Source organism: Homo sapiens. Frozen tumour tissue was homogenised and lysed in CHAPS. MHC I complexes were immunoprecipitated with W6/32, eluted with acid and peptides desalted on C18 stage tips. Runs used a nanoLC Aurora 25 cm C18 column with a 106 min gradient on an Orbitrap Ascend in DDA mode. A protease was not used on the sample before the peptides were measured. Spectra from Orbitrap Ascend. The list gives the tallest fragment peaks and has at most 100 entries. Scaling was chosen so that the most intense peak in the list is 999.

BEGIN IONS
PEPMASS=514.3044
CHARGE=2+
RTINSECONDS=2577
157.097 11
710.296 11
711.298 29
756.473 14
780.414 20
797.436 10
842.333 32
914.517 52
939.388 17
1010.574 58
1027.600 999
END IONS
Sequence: RDLAARNVL (tentative, 55%) / RDIAARNVL (speculative, 35%)
The sequence fits with Ile and with Leu.
Interpreted peaks (first sequence):
756.473,y_7
797.436,b_7
780.414,b_7-NH3
1027.600,precursor